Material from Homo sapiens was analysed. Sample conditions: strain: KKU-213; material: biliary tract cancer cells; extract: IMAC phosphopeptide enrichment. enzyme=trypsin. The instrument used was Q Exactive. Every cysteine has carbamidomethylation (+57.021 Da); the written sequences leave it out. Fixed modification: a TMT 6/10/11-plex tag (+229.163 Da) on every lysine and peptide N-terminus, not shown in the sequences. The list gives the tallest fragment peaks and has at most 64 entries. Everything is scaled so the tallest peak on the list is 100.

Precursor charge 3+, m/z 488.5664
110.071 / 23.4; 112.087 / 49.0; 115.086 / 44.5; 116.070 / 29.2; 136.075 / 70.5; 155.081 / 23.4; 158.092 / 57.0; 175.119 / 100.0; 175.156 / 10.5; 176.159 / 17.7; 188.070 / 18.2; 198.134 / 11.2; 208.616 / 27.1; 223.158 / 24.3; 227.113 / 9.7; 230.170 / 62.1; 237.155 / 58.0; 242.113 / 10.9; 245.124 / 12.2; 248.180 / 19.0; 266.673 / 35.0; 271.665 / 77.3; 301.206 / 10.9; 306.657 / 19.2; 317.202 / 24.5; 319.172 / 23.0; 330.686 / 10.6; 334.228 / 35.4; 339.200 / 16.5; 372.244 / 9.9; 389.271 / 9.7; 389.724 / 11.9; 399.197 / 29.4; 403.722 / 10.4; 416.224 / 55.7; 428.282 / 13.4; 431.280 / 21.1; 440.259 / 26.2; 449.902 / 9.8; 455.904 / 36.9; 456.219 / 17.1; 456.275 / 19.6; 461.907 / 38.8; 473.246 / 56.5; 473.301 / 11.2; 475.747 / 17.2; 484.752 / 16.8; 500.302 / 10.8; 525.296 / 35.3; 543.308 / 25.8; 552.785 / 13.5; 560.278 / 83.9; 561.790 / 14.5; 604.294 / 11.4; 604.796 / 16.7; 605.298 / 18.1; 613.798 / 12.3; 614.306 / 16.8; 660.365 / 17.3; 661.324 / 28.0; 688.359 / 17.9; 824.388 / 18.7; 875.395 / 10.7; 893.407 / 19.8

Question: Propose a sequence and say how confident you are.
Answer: SRS(+79.97)YTSGPGSR (prob. 99%)

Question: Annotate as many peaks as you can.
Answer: 175.119 -> y1, 319.172 -> y3, 416.224 -> y4, 208.616 -> y4 2+, 473.246 -> y5, 560.278 -> y6, 661.324 -> y7, 824.388 -> y8, 317.202 -> b1, 473.301 -> b2, 237.155 -> b2 2+, 158.092 -> y1-NH3, 245.124 -> y2-NH3, 399.197 -> y4-NH3, 456.219 -> y5-NH3, 893.407 -> y9-H3PO4, 456.275 -> b2-NH3, 271.665 -> b3-H3PO4 2+, 403.722 -> b5-H3PO4 2+, 475.747 -> b7-H3PO4 2+, 552.785 -> b9-H3PO4 2+, 455.904 -> p-H3PO4 3+, 155.081 -> int. GP, 242.113 -> int. SGP, 112.087 -> R-NH3 immonium, 136.075 -> Y immonium, 230.170 -> whole tag

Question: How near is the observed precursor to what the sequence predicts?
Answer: The m/z should be 488.5662 in theory, so the error is +0.3 ppm.

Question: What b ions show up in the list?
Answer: b1 and b2.